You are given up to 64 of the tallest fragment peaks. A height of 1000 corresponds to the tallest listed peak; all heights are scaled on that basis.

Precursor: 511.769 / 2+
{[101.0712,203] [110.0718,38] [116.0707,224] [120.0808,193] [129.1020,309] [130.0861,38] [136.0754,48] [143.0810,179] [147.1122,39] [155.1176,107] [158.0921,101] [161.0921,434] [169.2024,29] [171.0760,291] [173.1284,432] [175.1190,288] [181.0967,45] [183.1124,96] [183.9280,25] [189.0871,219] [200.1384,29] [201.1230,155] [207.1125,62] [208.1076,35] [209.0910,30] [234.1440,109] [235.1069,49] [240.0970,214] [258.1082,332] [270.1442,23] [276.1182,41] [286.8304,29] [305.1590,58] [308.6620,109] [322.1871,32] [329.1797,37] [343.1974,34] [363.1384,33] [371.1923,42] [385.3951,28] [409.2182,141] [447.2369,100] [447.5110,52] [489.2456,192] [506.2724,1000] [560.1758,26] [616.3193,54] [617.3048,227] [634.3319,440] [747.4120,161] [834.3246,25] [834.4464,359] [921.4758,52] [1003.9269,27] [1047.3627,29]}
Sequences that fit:
1) TSSIQPSFR [99%]
PTMs: none
Elemental formula: C44H71N13O15
Bonds covered: 8 of 8
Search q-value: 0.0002
Species: Homo sapiens
Assigned peaks: 506.2724 is y4; 634.3319 is y5; 161.0921 is a2; 173.1284 is internal SI-CO; 834.4464 is y7; 258.1082 is b3-H2O; 171.0760 is b2-H2O; 175.1190 is y1; 617.3048 is y5-NH3; 189.0871 is b2; 101.0712 is immonium Q; 120.0808 is immonium F; 489.2456 is y4-NH3; 747.4120 is y6; 201.1230 is internal SI; 409.2182 is y3; 308.6620 is y5-H2O++; 158.0921 is y1-NH3; 183.1124 is internal SI-H2O; 207.1125 is internal SF-CO; 305.1590 is y2-NH3; 616.3193 is y5-H2O; 921.4758 is y8; 235.1069 is internal SF; 371.1923 is b4-H2O; 276.1182 is b3; 329.1797 is internal SIQ; 322.1871 is y2

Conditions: Organism(s): Homo sapiens. TCA/acetone precipitation, RapiGest, reduction/alkylation, trypsin digestion, C18 stage-tip desalting; nanoLC (C18, 90 min gradient) on Q Exactive, data-dependent HCD, label-free. The sample: material: well-differentiated pediatric bronchial epithelial cell culture secretome; time: 96 hours post-infection. The digest was prepared with trypsin. Spectra were acquired by HCD fragmentation; the instrument was Q Exactive.